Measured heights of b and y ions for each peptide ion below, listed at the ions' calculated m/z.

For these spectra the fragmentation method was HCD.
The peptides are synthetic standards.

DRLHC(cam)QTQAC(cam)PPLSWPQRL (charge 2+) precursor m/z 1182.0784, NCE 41
272.135 ... 57.71 (b2)
288.203 ... 26.59 (y2)
513.314 ... 100.00 (y4)
522.278 ... 29.10 (b4)
635.774 ... 51.12 (b10++)
699.394 ... 30.74 (y5)
786.426 ... 45.51 (y6)
1093.615 ... 93.80 (y9)
1110.511 ... 24.58 (b9)
1124.565 ... 42.90 (y18++)
1270.542 ... 35.47 (b10)

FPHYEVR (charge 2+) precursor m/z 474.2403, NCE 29
175.119 ... 6.17 (y1)
245.128 ... 5.96 (b2)
273.129 ... 4.61 (b4++)
274.187 ... 19.03 (y2)
352.180 ... 100.00 (y5++)
382.187 ... 3.63 (b3)
400.706 ... 36.50 (y6++)
403.230 ... 9.97 (y3)
545.251 ... 0.31 (b4)
566.293 ... 47.09 (y4)
674.293 ... 0.77 (b5)
703.352 ... 33.62 (y5)
800.405 ... 6.51 (y6)

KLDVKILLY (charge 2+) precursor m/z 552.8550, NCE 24
182.081 ... 100.00 (y1)
242.186 ... 11.07 (b2)
295.165 ... 36.67 (y2)
357.213 ... 13.09 (b3)
405.776 ... 8.80 (b7++)
408.249 ... 4.17 (y3)
456.282 ... 16.66 (b4)
462.318 ... 69.48 (b8++)
697.461 ... 13.54 (b6)
748.497 ... 12.52 (y6)
810.545 ... 32.74 (b7)
863.524 ... 31.23 (y7)
976.608 ... 38.28 (y8)

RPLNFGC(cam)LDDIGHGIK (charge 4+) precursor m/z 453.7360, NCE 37
147.113 ... 16.19 (y1)
227.642 ... 1.90 (y4++)
241.148 ... 1.61 (b4++)
254.161 ... 30.91 (b2)
256.153 ... 1.51 (y5++)
260.197 ... 3.11 (y2)
312.695 ... 3.81 (y6++)
314.682 ... 1.47 (b5++)
317.218 ... 20.21 (y3)
343.193 ... 3.07 (b6++)
367.245 ... 33.20 (b3)
370.208 ... 3.04 (y7++)
427.722 ... 6.23 (y8++)
454.277 ... 24.00 (y4)
481.288 ... 100.00 (b4)
484.264 ... 3.34 (y9++)
511.299 ... 34.40 (y5)
564.279 ... 1.53 (y10++)
592.790 ... 0.40 (y11++)
624.383 ... 19.57 (y6)
628.357 ... 4.79 (b5)
651.319 ... 2.46 (b11++)
685.378 ... 14.49 (b6)
739.410 ... 12.67 (y7)
845.409 ... 2.38 (b7)
854.437 ... 23.39 (y8)
967.521 ... 7.46 (y9)
1127.551 ... 0.41 (y10)
1184.573 ... 0.64 (y11)

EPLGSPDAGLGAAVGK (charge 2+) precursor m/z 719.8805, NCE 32
147.113 ... 36.40 (y1)
204.134 ... 35.60 (y2)
227.103 ... 23.33 (b2)
303.203 ... 18.27 (y3)
374.240 ... 17.00 (y4)
478.264 ... 36.65 (y11++)
484.240 ... 13.56 (b5)
502.298 ... 12.12 (y6)
655.359 ... 11.72 (y15++)
672.404 ... 12.81 (y8)
743.441 ... 20.86 (y9)
858.468 ... 21.23 (y10)
955.521 ... 100.00 (y11)
1099.574 ... 25.12 (y13)
1212.658 ... 10.20 (y14)

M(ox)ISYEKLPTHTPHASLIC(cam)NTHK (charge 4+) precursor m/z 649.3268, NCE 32
147.113 ... 42.19 (y1)
261.127 ... 45.56 (b2)
284.172 ... 20.10 (y2)
330.150 ... 9.61 (y5++)
348.159 ... 18.02 (b3)
499.262 ... 14.53 (y4)
517.926 ... 12.29 (b13+++)
522.269 ... 6.79 (y9++)
540.276 ... 9.31 (b9++)
570.615 ... 18.65 (b15+++)
571.955 ... 21.79 (y15+++)
590.798 ... 16.48 (y10++)
608.310 ... 21.81 (b16+++)
639.325 ... 33.13 (y11++)
659.293 ... 49.41 (y5)
689.848 ... 9.78 (y12++)
737.363 ... 6.20 (b19+++)
749.716 ... 10.52 (y19+++)
758.378 ... 17.50 (y13++)
768.360 ... 12.61 (b6)
776.385 ... 13.55 (b13++)
778.727 ... 71.00 (y20+++)
808.902 ... 12.23 (y14++)
816.422 ... 8.22 (y21+++)
855.419 ... 7.65 (b15++)
857.428 ... 100.00 (y15++)
881.444 ... 22.38 (b7)
885.461 ... 19.67 (y7)
913.970 ... 29.54 (y16++)
972.493 ... 32.47 (y8)
1042.539 ... 12.65 (y18++)
1043.530 ... 24.50 (y9)
1277.642 ... 30.59 (y11)

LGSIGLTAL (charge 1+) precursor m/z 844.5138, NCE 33
132.102 ... 6.68 (y1)
171.113 ... 48.97 (b2)
203.139 ... 23.18 (y2)
258.145 ... 100.00 (b3)
304.187 ... 22.57 (y3)
371.229 ... 15.52 (b4)
428.250 ... 53.86 (b5)
474.292 ... 8.42 (y5)
541.334 ... 8.71 (b6)
587.376 ... 8.40 (y6)
642.382 ... 11.30 (b7)
713.419 ... 17.29 (b8)

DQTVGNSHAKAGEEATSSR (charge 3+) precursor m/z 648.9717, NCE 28
175.119 ... 0.65 (y1)
244.093 ... 39.97 (b2)
262.151 ... 0.29 (y2)
345.140 ... 15.98 (b3)
349.183 ... 1.54 (y3)
444.209 ... 1.75 (b4)
450.231 ... 3.87 (y4)
501.230 ... 2.17 (b5)
518.257 ... 4.18 (y10++)
519.752 ... 0.84 (b10++)
521.268 ... 4.91 (y5)
553.775 ... 4.82 (y11++)
555.270 ... 2.50 (b11++)
583.781 ... 1.12 (b12++)
622.305 ... 5.86 (y12++)
648.302 ... 2.59 (b13++)
650.310 ... 5.47 (y6)
665.821 ... 7.48 (y13++)
702.305 ... 0.35 (b7)
712.824 ... 1.72 (b14++)
722.842 ... 7.53 (y14++)
748.342 ... 0.73 (b15++)
751.353 ... 91.41 (y15++)
779.353 ... 2.37 (y7)
800.887 ... 54.83 (y16++)
836.374 ... 8.52 (y8)
839.364 ... 0.77 (b8)
851.411 ... 100.00 (y17++)
907.412 ... 8.61 (y9)
910.401 ... 0.65 (b9)
1035.506 ... 2.40 (y10)
1106.544 ... 1.66 (y11)

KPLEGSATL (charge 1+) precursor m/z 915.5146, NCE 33
226.155 ... 30.54 (b2)
233.150 ... 10.13 (y2)
339.239 ... 62.65 (b3)
468.282 ... 59.96 (b4)
525.303 ... 35.74 (b5)
577.283 ... 13.84 (y6)
612.335 ... 54.59 (b6)
683.372 ... 100.00 (b7)
784.420 ... 58.79 (b8)
787.420 ... 74.02 (y8)

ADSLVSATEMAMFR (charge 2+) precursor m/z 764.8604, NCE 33
175.119 ... 8.01 (y1)
187.071 ... 7.84 (b2)
274.103 ... 29.47 (b3)
322.187 ... 5.17 (y2)
387.187 ... 13.53 (b4)
453.228 ... 6.76 (y3)
486.256 ... 5.52 (b5)
524.265 ... 6.60 (y4)
655.305 ... 11.03 (y5)
784.348 ... 9.46 (y6)
885.396 ... 26.46 (y7)
956.433 ... 22.31 (y8)
1043.465 ... 100.00 (y9)
1142.533 ... 34.55 (y10)
1255.617 ... 1.70 (y11)
1342.649 ... 1.82 (y12)

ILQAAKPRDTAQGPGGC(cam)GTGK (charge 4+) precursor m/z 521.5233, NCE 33
147.113 ... 11.85 (y1)
204.134 ... 16.24 (y2)
227.175 ... 21.67 (b2)
355.234 ... 15.67 (b3)
362.203 ... 14.25 (y4)
367.169 ... 88.38 (y8++)
395.679 ... 20.45 (y9++)
426.271 ... 7.78 (b4)
497.296 ... 9.63 (b9++)
497.308 ... 9.63 (b5)
579.255 ... 27.98 (y6)
583.338 ... 21.98 (b11++)
619.639 ... 7.88 (y19+++)
636.277 ... 100.00 (y7)
647.367 ... 15.34 (b12++)
657.334 ... 10.94 (y20+++)
675.878 ... 42.24 (b13++)
729.841 ... 10.16 (y15++)
733.330 ... 38.70 (y8)
790.351 ... 25.27 (y9)

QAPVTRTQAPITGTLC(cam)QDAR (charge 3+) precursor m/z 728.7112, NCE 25
175.119 ... 2.97 (y1)
200.103 ... 26.17 (b2)
246.156 ... 16.69 (y2)
297.156 ... 0.98 (b3)
325.140 ... 2.26 (y5++)
361.183 ... 2.32 (y3)
377.714 ... 6.23 (b7++)
381.682 ... 4.10 (y6++)
432.206 ... 1.82 (y7++)
441.743 ... 0.99 (b8++)
460.716 ... 2.06 (y8++)
477.262 ... 3.87 (b9++)
489.242 ... 4.80 (y4)
511.240 ... 8.77 (y9++)
525.788 ... 2.92 (b10++)
582.330 ... 2.49 (b11++)
616.309 ... 23.21 (y11++)
632.854 ... 1.07 (b12++)
649.272 ... 22.36 (y5)
651.827 ... 3.98 (y12++)
661.365 ... 1.05 (b13++)
754.421 ... 7.10 (b7)
762.356 ... 11.25 (y6)
768.431 ... 1.50 (b15++)
844.431 ... 2.08 (y15++)
863.404 ... 7.95 (y7)
882.479 ... 2.02 (b8)
894.955 ... 3.59 (y16++)
920.425 ... 23.44 (y8)
944.489 ... 2.81 (y17++)
953.516 ... 7.65 (b9)
993.015 ... 100.00 (y18++)
1021.473 ... 26.34 (y9)
1028.534 ... 3.74 (y19++)
1134.557 ... 3.99 (y10)
1163.653 ... 1.92 (b11)
1231.610 ... 7.56 (y11)
1302.647 ... 1.18 (y12)

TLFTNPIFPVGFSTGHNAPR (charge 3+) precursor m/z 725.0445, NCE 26
175.119 ... 0.95 (y1)
215.139 ... 28.91 (b2)
272.172 ... 3.02 (y2)
343.209 ... 1.64 (y3)
362.207 ... 12.04 (b3)
420.210 ... 1.17 (y8++)
457.252 ... 1.69 (y4)
463.255 ... 5.79 (b4)
493.744 ... 0.36 (y9++)
522.255 ... 3.65 (y10++)
571.789 ... 1.10 (y11++)
577.298 ... 5.40 (b5)
594.311 ... 1.51 (y5)
620.315 ... 34.67 (y12++)
651.332 ... 2.99 (y6)
674.351 ... 0.85 (b6)
693.849 ... 34.55 (y13++)
750.391 ... 5.67 (y14++)
752.380 ... 2.95 (y7)
787.435 ... 0.51 (b7)
798.918 ... 100.00 (y15++)
839.412 ... 5.95 (y8)
855.939 ... 17.49 (y16++)
906.463 ... 14.09 (y17++)
934.503 ... 1.00 (b8)
979.997 ... 13.89 (y18++)
986.480 ... 2.95 (y9)
1043.502 ... 6.81 (y10)
1142.570 ... 1.92 (y11)
1239.623 ... 24.35 (y12)
1386.691 ... 4.43 (y13)

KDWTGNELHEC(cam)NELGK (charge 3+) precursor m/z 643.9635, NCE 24
147.113 ... 8.16 (y1)
204.134 ... 18.42 (y2)
244.129 ... 10.79 (b2)
317.218 ... 11.47 (y3)
416.185 ... 1.14 (b7++)
430.208 ... 4.94 (b3)
493.722 ... 21.98 (y8++)
531.256 ... 1.71 (b4)
541.257 ... 16.56 (b9++)
550.264 ... 37.26 (y9++)
560.304 ... 1.88 (y5)
605.778 ... 8.94 (b10++)
614.785 ... 1.93 (y10++)
671.806 ... 2.53 (y11++)
685.793 ... 2.60 (b11++)
700.317 ... 22.22 (y12++)
702.321 ... 1.44 (b6)
720.334 ... 8.48 (y6)
742.815 ... 5.35 (b12++)
750.841 ... 32.52 (y13++)
807.336 ... 30.27 (b13++)
831.363 ... 17.19 (b7)
843.881 ... 53.71 (y14++)
849.377 ... 18.02 (y7)
863.878 ... 17.99 (b14++)
892.389 ... 15.44 (b15++)
901.394 ... 100.00 (y15++)
944.447 ... 9.90 (b8)
986.436 ... 12.16 (y8)
1081.506 ... 1.04 (b9)
1099.520 ... 2.09 (y9)